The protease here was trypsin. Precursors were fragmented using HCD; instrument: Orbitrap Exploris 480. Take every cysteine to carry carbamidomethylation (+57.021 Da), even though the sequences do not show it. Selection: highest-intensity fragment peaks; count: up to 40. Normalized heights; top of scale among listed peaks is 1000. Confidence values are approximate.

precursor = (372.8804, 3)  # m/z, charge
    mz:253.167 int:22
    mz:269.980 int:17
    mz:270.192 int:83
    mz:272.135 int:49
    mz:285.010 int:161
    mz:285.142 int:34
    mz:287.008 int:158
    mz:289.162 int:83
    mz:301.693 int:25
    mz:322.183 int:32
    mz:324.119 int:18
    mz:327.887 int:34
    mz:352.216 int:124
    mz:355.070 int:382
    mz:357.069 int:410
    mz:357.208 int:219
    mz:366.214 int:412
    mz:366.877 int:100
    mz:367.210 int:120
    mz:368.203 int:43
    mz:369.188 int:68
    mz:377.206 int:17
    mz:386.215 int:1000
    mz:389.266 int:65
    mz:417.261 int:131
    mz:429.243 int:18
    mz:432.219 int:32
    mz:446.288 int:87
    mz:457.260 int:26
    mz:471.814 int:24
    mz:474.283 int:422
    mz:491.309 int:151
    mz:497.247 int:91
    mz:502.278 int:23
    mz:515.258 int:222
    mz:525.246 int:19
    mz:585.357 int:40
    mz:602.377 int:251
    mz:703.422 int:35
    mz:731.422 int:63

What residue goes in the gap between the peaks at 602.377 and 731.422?
The separation is 129.045, consistent with glutamate (E) at residue mass 129.043.

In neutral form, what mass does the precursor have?
1115.619 Da [(m/z − 1.00728) × 3].

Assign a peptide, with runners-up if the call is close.
- RLFGKEPNR | 99%

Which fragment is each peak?
253.167: b2-NH3+, 270.192: b2+, 272.135: y2-NH3+, 289.162: y2+, 301.693: b5++, 322.183: y5++, 357.208: b6-H2O++, 366.214: b6++, 366.877: precursor-H2O+++, 367.210: precursor-NH3+++, 368.203: y3-H2O+, 369.188: y3-NH3+, 386.215: y3+, 389.266: a3+, 417.261: b3+, 446.288: a4+, 457.260: b4-NH3+, 474.283: b4+, 497.247: y4-H2O+, 515.258: y4+, 585.357: b5-NH3+, 602.377: b5+, 703.422: a6+, 731.422: b6+

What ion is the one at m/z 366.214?
That peak, m/z 366.214, is b6++: the first 6 residues (RLFGKE), charge 2+.